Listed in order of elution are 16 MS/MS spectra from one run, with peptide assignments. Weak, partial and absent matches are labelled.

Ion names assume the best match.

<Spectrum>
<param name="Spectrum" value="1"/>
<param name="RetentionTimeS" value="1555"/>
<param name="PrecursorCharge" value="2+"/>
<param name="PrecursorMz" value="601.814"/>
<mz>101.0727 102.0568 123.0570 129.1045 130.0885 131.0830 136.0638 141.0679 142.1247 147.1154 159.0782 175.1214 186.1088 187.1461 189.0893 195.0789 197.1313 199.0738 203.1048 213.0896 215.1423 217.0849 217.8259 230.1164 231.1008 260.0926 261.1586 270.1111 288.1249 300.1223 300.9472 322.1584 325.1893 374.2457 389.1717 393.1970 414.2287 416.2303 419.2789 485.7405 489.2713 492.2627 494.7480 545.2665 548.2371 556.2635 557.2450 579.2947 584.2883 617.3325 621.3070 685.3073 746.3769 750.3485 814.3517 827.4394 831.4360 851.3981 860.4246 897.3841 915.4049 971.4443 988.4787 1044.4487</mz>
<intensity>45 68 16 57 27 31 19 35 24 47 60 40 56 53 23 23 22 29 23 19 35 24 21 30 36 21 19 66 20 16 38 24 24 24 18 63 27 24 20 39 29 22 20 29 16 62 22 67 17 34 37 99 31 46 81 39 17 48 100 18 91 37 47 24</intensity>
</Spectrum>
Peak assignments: 101.07 Q immonium | 102.06 E immonium | 129.10 y1-H2O | 130.09 y1-NH3 | 147.12 y1 | 187.15 a2 | 197.13 b2-H2O | 215.14 b2 | 325.19 b3-H2O | 374.25 y3 | 485.74 y8-H2O++ | 489.27 y4 | 494.75 y8++ | 545.27 y9++ | 617.33 y5 | 746.38 y6 | 860.42 y7 | 971.44 y8-NH3 | 988.48 y8
Possible sequences:
- LTQNEQDNIK: 0.99
Measured neutral mass: 1201.613 Da
Termini: one end was not made by the enzyme

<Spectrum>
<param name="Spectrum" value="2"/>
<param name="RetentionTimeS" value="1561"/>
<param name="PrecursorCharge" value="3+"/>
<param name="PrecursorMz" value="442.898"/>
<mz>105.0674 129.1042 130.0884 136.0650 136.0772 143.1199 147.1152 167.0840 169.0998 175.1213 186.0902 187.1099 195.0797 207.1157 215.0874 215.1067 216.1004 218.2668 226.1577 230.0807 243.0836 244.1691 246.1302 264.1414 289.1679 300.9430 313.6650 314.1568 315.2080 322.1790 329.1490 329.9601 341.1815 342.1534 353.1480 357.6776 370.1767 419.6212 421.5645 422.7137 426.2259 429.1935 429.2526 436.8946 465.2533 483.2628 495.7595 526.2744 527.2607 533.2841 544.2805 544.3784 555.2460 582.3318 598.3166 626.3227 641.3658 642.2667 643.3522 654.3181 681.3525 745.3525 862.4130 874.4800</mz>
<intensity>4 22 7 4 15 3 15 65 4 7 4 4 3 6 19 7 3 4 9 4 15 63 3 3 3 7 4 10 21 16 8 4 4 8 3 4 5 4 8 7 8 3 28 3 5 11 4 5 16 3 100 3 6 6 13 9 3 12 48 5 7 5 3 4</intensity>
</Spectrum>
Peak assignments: 175.12 y1 | 186.09 b2 | 264.14 y4++ | 289.17 y2 | 353.15 b4-NH3 | 370.18 b4 | 421.56 p-CH4SO+++ | 422.71 y7++ | 426.23 y3 | 436.89 p-H2O+++ | 465.25 b5-H2O | 483.26 b5 | 582.33 b6 | 598.32 y5 | 681.35 y6-CH4SO | 745.35 y6
Possible sequences:
- QGT[-18.0106]TIVM[+15.9949]ATHNR: 0.20
- QGTT[-18.0106]IVM[+15.9949]ATHNR: 0.20
- something else: 0.60
These differ only in where the modification sits.
Measured neutral mass: 1325.672 Da

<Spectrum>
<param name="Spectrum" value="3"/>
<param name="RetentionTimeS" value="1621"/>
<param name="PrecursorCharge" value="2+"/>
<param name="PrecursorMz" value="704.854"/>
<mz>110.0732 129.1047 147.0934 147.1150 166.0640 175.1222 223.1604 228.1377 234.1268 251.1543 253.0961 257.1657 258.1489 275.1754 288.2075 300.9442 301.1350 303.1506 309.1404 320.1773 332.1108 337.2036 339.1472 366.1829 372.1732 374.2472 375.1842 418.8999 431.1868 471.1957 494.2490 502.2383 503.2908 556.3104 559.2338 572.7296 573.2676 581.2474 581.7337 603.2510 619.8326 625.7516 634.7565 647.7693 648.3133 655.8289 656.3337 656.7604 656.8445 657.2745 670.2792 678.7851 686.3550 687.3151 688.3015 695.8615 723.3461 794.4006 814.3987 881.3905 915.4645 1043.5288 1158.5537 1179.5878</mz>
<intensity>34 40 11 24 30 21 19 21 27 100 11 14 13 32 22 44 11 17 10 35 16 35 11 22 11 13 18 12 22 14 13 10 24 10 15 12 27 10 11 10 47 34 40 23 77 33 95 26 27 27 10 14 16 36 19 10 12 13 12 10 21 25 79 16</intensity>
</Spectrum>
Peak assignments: 110.07 H immonium | 129.10 y1-H2O | 147.12 y1 | 223.16 a2 | 251.15 b2 | 366.18 b3 | 494.25 b5 | 502.24 y5 | 573.27 y6 | 648.31 y13++ | 686.36 y7 | 695.86 p-H2O++ | 723.35 b7 | 915.46 y9 | 1043.53 y11 | 1158.55 y12
Possible sequences:
- LHDGATQLAD[-18.0106]GSNK: 0.55
- LHDGATQLADGS[-18.0106]NK: 0.30
- something else: 0.15
These differ only in where the modification sits.
Measured neutral mass: 1407.693 Da

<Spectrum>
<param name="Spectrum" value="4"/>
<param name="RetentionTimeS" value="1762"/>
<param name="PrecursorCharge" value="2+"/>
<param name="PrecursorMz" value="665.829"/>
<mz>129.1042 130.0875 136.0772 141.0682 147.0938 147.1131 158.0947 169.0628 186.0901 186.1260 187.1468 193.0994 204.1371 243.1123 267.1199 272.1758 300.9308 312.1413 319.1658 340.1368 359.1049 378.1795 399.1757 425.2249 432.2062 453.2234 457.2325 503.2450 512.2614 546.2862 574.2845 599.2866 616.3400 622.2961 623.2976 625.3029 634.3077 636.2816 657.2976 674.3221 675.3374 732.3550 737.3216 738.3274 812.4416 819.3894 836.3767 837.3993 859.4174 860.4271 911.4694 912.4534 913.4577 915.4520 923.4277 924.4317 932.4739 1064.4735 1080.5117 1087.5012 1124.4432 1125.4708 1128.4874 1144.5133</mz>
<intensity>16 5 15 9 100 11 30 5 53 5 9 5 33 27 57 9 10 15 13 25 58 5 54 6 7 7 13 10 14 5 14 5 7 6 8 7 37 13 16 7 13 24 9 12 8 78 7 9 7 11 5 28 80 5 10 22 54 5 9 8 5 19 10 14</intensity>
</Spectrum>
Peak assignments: 129.10 y1-H2O | 130.09 y1-NH3 | 147.11 y1 | 186.13 y2-H2O | 204.14 y2 | 243.11 b2 | 319.17 y3 | 546.29 y5 | 599.29 b6 | 657.30 p-NH3++ | 732.36 y6 | 860.43 y8
Possible sequences:
- NQVEGAWNIDGK: 0.65
- something else: 0.35
Measured neutral mass: 1329.643 Da

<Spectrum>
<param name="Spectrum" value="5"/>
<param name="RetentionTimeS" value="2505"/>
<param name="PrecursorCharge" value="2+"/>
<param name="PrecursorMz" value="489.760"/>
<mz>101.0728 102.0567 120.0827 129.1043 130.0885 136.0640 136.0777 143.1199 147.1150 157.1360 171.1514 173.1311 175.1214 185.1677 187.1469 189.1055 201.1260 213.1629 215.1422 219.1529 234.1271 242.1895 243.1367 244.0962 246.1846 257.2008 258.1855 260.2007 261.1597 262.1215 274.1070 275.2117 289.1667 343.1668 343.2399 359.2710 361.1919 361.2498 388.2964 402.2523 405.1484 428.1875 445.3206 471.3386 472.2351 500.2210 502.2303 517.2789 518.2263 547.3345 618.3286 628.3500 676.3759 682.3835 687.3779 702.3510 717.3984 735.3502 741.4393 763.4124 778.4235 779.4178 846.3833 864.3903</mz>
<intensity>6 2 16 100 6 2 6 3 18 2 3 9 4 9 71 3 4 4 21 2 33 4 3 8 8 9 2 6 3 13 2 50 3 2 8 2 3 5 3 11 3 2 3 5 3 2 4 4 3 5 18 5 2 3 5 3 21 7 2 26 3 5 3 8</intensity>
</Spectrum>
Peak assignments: 120.08 F immonium | 175.12 y1 | 234.13 a2 | 262.12 b2 | 289.17 y3 | 343.17 internal DIGG | 361.19 b3 | 402.25 y4 | 517.28 y5 | 618.33 y6 | 717.40 y7
Possible sequences:
- [+57.0215]-GFVTDIGGR: 0.65
- something else: 0.35
Measured neutral mass: 977.505 Da

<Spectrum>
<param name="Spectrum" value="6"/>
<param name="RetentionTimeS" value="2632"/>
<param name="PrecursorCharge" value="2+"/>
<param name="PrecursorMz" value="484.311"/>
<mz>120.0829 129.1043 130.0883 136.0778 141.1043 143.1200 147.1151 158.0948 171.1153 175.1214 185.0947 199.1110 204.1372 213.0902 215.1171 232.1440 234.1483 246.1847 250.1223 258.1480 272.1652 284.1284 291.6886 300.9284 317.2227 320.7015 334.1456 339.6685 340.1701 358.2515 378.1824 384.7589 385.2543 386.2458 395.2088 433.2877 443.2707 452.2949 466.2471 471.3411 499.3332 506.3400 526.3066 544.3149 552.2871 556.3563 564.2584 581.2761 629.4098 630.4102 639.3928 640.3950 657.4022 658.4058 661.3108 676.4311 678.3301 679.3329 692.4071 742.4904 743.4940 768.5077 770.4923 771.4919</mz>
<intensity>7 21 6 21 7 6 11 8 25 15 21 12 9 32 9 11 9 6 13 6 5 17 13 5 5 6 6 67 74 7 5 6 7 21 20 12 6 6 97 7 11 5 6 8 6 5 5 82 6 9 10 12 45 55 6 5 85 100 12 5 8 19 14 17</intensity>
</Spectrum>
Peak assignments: -
Possible sequences: no peptide assigned
Measured neutral mass: 966.607 Da

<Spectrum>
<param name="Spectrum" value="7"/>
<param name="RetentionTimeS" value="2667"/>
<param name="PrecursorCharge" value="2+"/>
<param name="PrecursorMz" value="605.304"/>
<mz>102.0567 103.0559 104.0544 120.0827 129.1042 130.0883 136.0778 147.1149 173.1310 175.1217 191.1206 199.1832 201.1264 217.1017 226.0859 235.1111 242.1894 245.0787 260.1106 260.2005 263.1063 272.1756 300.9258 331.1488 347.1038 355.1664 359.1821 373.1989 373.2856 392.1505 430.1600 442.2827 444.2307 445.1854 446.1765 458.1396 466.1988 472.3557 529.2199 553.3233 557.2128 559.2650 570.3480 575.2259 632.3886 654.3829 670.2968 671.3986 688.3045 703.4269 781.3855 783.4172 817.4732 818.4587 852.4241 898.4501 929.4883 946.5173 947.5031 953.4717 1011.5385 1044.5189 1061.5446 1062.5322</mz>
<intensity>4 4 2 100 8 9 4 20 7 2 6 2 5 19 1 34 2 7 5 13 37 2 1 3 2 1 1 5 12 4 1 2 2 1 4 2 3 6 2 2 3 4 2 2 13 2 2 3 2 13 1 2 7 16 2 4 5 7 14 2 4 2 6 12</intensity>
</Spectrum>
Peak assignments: 102.06 E immonium | 120.08 F immonium | 129.10 y1-H2O | 130.09 y1-NH3 | 147.11 y1 | 235.11 a2 | 242.19 y2-H2O | 245.08 internal DE | 260.11 internal C[+57.0215]V | 260.20 y2 | 263.11 b2 | 331.15 internal AC[+57.0215]V | 347.10 internal N[+0.9840]AC[+57.0215] | 373.29 y3 | 392.15 b3 | 444.23 internal AC[+57.0215]VI | 446.18 internal N[+0.9840]AC[+57.0215]V | 472.36 y4 | 632.39 y5 | 703.43 y6 | 818.46 y7 | 929.49 y8-H2O | 947.50 y8 | 1044.52 y9-H2O | 1062.53 y9
Possible sequences:
- FDEN[+0.9840]AC[+57.0215]VIIK: 0.99
Measured neutral mass: 1208.593 Da

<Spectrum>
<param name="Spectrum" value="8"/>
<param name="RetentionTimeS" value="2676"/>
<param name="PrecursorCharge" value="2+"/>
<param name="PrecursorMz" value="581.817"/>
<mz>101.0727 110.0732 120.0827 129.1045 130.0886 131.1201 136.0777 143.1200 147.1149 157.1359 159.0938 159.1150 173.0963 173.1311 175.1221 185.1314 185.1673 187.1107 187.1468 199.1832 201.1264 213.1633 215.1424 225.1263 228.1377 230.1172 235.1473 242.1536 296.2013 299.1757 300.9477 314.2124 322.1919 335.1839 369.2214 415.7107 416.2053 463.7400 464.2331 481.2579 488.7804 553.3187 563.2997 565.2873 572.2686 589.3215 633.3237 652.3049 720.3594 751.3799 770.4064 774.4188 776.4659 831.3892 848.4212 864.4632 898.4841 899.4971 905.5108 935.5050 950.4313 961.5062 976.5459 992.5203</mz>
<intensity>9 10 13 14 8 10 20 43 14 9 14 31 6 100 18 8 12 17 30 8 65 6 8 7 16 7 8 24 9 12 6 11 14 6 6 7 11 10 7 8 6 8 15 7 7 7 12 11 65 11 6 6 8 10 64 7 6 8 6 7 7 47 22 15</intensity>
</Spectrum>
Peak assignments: 129.10 y1-H2O | 130.09 y1-NH3 | 143.12 a1 | 147.11 y1 | 187.11 y2-NH3 | 228.14 b2 | 299.18 b3 | 652.30 y6 | 751.38 y7 | 864.46 y8 | 935.51 y9 | 992.52 y10
Possible sequences:
- [+57.0215]-IGALVSMETGK: 0.70
- something else: 0.30
Measured neutral mass: 1161.619 Da

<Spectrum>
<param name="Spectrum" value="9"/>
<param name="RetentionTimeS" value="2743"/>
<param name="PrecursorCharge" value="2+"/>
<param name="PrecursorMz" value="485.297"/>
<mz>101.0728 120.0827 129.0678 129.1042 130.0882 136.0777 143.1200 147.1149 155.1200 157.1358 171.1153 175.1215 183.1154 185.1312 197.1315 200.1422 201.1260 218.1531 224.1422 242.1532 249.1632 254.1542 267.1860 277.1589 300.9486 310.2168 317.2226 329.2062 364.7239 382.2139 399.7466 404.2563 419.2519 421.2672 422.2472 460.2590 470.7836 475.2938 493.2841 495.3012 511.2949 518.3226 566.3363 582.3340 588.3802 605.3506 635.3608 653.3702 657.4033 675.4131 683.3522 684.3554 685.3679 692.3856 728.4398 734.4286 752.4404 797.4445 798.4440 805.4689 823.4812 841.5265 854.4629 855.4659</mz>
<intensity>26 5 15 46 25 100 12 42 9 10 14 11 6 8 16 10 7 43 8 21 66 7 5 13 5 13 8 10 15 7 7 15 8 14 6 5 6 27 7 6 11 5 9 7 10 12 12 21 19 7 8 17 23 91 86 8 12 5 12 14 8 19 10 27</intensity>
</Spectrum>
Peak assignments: 101.07 a2 | 129.07 b2 | 129.10 y1-H2O | 130.09 y1-NH3 | 143.12 internal VA-CO | 147.11 y1 | 155.12 internal S[-18.0106]L-CO | 157.14 internal AL-CO | 171.12 internal VA | 183.12 internal S[-18.0106]L | 185.13 internal AL | 200.14 y2-H2O | 201.13 y2-NH3 | 218.15 y2 | 224.14 b3-H2O | 242.15 b3 | 254.15 internal LAS[-18.0106] | 317.22 y3 | 329.21 y7++ | 364.72 y8++ | 382.21 b5 | 404.26 y4 | 421.27 y9++ | 475.29 y5 | 495.30 b6 | 566.34 b7 | 588.38 y6 | 635.36 b8-H2O | 653.37 b8 | 657.40 y7 | 728.44 y8 | 734.43 b9-H2O | 752.44 b9 | 805.47 b10-H2O | 823.48 b10 | 841.53 y9
Possible sequences:
- GALAS[-18.0106]LASVAK: 0.90
Measured neutral mass: 968.579 Da

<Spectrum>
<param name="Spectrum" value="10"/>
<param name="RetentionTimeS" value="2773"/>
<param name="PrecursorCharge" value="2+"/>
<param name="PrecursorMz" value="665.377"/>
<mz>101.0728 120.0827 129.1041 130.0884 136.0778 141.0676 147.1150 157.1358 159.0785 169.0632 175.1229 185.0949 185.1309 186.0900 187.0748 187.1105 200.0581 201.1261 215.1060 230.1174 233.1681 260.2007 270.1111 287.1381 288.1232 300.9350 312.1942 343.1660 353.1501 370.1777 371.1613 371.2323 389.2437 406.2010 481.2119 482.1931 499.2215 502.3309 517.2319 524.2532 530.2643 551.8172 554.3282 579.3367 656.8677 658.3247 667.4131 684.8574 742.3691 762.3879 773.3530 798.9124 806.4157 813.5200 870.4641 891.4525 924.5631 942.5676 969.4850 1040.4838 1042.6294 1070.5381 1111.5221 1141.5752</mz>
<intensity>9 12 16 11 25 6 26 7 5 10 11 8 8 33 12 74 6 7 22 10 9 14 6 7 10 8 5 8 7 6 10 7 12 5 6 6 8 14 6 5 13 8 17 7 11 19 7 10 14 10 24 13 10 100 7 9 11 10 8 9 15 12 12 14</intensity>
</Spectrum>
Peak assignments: 101.07 Q immonium | 129.10 y1-H2O | 130.09 y1-NH3 | 147.12 y1 | 159.08 a2 | 169.06 b2-H2O | 187.07 b2 | 260.20 y2 | 270.11 b3-H2O | 288.12 b3 | 312.19 internal PTI | 371.16 b4-H2O | 371.23 y3-H2O | 389.24 y3 | 499.22 b5-H2O | 502.33 y4 | 517.23 b5 | 554.33 internal PTIIE | 656.87 p-NH3++ | 667.41 internal PTIIEI | 813.52 y7 | 1042.63 y9
Possible sequences:
- AN[+0.9840]TTQPTIIEIK: 0.95
Measured neutral mass: 1328.739 Da

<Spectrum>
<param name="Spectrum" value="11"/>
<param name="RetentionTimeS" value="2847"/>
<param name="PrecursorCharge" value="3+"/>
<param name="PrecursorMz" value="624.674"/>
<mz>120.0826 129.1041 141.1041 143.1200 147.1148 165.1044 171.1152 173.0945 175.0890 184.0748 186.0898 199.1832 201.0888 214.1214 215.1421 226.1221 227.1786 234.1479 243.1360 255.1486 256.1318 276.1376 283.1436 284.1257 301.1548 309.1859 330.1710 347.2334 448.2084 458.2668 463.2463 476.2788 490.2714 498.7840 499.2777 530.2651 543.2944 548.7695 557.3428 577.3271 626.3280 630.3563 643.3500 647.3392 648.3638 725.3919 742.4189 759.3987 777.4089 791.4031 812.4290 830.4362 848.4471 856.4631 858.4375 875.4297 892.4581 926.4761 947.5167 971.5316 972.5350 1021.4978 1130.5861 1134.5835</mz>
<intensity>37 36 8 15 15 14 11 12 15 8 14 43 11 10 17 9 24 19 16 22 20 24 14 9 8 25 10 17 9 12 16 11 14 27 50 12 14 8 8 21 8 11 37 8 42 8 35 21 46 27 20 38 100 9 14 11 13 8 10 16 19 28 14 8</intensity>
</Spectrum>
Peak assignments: 129.10 y1-H2O | 143.12 internal VA-CO | 147.11 y1 | 171.12 internal VA | 173.09 internal AT | 184.07 internal NS[-18.0106] | 186.09 b2 | 201.09 internal AE | 214.12 internal VN | 215.14 internal EL-CO | 234.15 y2 | 243.14 internal EL | 283.14 internal VNS[-18.0106] | 330.17 internal TDL | 347.23 y3 | 458.27 y4-H2O | 463.25 b9++ | 476.28 y4 | 530.27 b5 | 577.33 y5 | 626.33 b6-NH3 | 630.36 y6-H2O | 643.35 b6 | 648.36 y6 | 725.39 b7-NH3 | 742.42 b7 | 759.40 y7-H2O | 777.41 y7 | 830.44 y8-H2O | 848.45 y8 | 856.46 b8 | 947.52 y9 | 1130.59 y11
Possible sequences:
- ANKTDLVNS[-18.0106]VAEATELSK: 0.90
Measured neutral mass: 1871.000 Da

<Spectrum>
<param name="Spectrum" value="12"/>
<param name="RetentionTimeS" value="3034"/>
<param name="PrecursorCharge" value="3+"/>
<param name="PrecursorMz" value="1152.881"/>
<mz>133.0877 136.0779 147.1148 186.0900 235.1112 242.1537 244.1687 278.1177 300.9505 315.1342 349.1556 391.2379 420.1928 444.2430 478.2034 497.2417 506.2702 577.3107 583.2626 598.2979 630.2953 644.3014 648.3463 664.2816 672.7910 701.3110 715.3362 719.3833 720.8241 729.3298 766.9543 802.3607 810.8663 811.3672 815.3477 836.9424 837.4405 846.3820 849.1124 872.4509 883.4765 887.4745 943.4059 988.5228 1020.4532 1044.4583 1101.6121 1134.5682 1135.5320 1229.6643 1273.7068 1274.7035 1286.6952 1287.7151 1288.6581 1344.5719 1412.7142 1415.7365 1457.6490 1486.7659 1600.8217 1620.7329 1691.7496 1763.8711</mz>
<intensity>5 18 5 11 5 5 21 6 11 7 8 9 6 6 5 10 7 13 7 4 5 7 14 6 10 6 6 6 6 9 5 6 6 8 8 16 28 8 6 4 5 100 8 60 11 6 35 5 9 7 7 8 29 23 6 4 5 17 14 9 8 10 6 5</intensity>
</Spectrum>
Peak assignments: 136.08 Y immonium | 147.11 y1 | 186.09 internal NA | 235.11 internal YA | 242.15 internal QL | 244.17 y2 | 278.12 internal YN | 315.13 internal NAE | 349.16 internal AYN | 391.24 y3 | 420.19 internal AYNA | 444.24 y9++ | 478.20 internal YNAE | 497.24 internal PAAAAD | 506.27 y4 | 577.31 y5 | 648.35 y6 | 664.28 b12-NH3++ | 672.79 b12++ | 701.31 b6 | 719.38 y7 | 720.82 b13-NH3++ | 729.33 b13++ | 802.36 b14-NH3++ | 810.87 b14++ | 811.37 b14++ M+1 | 815.35 b7 | 846.38 b15++ | 887.47 y9 | 943.41 b8 | 988.52 y10 | 1020.45 b18++ | 1044.46 b9 | 1101.61 y11 | 1229.66 y12 | 1286.70 y13 | 1344.57 b12 | 1415.74 y14 | 1457.65 b13 | 1486.77 y15 | 1600.82 y16 | 1620.73 b14 | 1691.75 b15 | 1763.87 y17
Possible sequences:
- SSM[+15.9949]EHLNQTNEGLYAYNAEGQLTPAAAADFPK at M+2: 0.95
Measured neutral mass: 3455.621 Da (M+2 peak)

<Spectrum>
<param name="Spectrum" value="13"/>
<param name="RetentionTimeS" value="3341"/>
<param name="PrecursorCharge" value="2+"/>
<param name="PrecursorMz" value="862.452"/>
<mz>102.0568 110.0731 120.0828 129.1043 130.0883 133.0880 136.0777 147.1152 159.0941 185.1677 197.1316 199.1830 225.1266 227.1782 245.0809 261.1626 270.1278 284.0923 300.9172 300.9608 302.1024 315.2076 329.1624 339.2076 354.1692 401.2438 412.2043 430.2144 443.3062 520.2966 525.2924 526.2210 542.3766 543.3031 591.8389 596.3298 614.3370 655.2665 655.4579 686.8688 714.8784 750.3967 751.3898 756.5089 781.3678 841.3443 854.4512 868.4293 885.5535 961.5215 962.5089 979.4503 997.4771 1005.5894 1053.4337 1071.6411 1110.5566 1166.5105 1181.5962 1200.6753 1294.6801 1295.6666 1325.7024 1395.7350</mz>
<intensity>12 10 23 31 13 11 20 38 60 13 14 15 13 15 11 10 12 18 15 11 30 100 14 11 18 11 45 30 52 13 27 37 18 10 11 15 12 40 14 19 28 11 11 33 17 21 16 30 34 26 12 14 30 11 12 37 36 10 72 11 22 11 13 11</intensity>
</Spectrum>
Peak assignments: 102.06 E immonium | 110.07 H immonium | 159.09 W immonium | 329.16 b3 | 401.24 y4 | 412.20 b4-H2O | 430.21 b4 | 520.30 y5-H2O | 525.29 b5-H2O | 543.30 b5 | 596.33 b6-H2O | 614.34 b6 | 868.43 y8 | 979.45 y9-H2O | 997.48 y9 | 1110.56 y10 | 1181.60 y11 | 1294.68 y12 | 1395.74 y13
Possible sequences:
- AAWTIALESQDHPTAL: 0.90
Measured neutral mass: 1722.889 Da
Termini: one end was not made by the enzyme

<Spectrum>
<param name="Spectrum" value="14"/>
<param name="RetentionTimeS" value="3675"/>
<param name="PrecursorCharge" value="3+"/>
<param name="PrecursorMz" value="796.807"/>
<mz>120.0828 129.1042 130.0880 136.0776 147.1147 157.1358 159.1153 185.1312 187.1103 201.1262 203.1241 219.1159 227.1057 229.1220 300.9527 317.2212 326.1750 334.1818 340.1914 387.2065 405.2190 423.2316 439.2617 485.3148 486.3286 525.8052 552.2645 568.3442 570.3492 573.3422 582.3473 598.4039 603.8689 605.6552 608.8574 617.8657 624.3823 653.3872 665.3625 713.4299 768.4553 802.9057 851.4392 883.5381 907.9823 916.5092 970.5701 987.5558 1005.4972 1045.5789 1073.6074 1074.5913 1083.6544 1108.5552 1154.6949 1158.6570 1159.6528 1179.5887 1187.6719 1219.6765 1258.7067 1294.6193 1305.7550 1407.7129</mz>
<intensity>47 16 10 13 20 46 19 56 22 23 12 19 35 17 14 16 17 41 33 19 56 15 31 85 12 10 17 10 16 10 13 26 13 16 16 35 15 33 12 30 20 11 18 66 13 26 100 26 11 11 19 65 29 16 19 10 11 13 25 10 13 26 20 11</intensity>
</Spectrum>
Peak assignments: 129.10 y1-H2O | 130.09 y1-NH3 | 147.11 y1 | 157.14 internal LA-CO | 159.12 y3++ | 185.13 internal LA | 201.13 internal IS | 227.11 b2 | 229.12 internal VE | 317.22 y3 | 326.18 internal PVE | 340.19 b3 | 439.26 b4 | 485.31 y5 | 525.81 b10++ | 573.34 b11-H2O++ | 582.35 b11++ | 598.40 y6 | 608.86 b12-H2O++ | 617.87 b12++ | 624.38 b6 | 653.39 b13++ | 713.43 y7 | 883.54 y9 | 970.57 y10 | 1083.65 y11 | 1154.69 y12 | 1305.76 b13
Possible sequences:
- PELVGKPVETLAAISGLDIPAGIK: 0.99
Measured neutral mass: 2387.399 Da
Termini: one end was not made by the enzyme

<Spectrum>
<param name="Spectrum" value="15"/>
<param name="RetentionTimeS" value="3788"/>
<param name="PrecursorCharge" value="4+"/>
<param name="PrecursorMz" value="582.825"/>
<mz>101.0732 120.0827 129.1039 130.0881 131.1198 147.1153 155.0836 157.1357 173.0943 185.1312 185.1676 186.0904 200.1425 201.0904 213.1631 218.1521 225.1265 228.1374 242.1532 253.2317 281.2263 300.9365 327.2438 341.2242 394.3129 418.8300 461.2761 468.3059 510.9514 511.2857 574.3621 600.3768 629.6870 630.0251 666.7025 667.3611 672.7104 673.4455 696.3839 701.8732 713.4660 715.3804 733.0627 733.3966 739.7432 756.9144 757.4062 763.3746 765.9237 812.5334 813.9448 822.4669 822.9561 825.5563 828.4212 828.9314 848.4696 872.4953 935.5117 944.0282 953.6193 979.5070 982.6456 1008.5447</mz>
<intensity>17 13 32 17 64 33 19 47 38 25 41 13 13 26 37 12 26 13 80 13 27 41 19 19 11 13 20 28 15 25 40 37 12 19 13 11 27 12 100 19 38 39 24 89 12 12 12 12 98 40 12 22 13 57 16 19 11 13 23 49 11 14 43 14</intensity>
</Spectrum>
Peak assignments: 101.07 Q immonium | 129.10 y1-H2O | 130.09 y1-NH3 | 147.12 y1 | 200.14 y2-H2O | 218.15 y2 | 225.13 b2-NH3 | 242.15 b2 | 461.28 y5 | 574.36 y6 | 756.91 y15-H2O++ | 757.41 y15-NH3++ | 765.92 y15++ | 813.94 y16-NH3++ | 822.47 y16++ | 935.51 y19-NH3++ | 944.03 y19++ | 1008.54 y20++
Possible sequences:
- LQAEGSVIPVLLGNPEVIAATAK with a calcium ion in place of two protons (+37.947 Da) (unlocalised): 0.40
- something else: 0.60
Measured neutral mass: 2327.271 Da

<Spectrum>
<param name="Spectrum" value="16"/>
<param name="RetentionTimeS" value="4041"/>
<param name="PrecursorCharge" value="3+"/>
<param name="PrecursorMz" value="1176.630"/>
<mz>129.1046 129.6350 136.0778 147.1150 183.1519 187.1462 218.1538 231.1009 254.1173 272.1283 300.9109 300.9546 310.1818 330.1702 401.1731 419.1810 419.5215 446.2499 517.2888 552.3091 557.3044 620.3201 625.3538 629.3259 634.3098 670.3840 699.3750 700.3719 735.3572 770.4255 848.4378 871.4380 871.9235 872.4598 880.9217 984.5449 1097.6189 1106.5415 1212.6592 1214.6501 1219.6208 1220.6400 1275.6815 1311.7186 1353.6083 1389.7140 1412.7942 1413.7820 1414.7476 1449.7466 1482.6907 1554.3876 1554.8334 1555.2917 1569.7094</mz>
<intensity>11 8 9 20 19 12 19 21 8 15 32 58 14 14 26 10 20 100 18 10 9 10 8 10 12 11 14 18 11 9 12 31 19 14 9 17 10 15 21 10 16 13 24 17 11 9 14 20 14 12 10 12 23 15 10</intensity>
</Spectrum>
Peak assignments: 129.10 y1-H2O | 136.08 Y immonium | 147.12 y1 | 272.13 b3-H2O | 310.18 y2 | 330.17 internal SEL | 401.17 b4-H2O | 419.18 b4 | 552.31 y4 | 629.33 b6 | 699.38 y5 | 700.37 y5 M+1 | 770.43 y6 | 984.54 y8 | 1097.62 y9 | 1212.66 y10 | 1311.72 y11 | 1412.79 y12 | 1449.75 y26++ | 1554.83 y28++
Possible sequences:
- STTEPIASTTDKPVSELN[+0.9840]NQTVDILTAFLEYK at M+1: 0.40
- STTEPIASTTDKPVSELNN[+0.9840]QTVDILTAFLEYK at M+1: 0.30
- STTEPIASTTDKPVSELNNQTVDILTAFLEYK at M+2: 0.15
- STTEPIASTTDKPVSELNNQ[+0.9840]TVDILTAFLEYK at M+1: 0.05
A deamidated peptide is hard to tell from a heavier isotope of the unmodified one.
Measured neutral mass: 3526.868 Da (M+1 peak)

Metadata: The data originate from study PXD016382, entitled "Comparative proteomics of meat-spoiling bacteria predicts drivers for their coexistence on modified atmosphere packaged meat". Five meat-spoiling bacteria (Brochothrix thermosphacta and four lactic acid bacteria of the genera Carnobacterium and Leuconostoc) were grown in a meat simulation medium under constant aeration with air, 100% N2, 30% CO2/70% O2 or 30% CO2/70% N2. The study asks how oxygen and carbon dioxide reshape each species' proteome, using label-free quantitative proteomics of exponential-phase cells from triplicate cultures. The sample: material: bacterial cells; medium: meat simulation medium; time: exponential growth phase. Digestion was done with trypsin. Spectra were acquired by HCD fragmentation; the instrument was Q Exactive HF-X.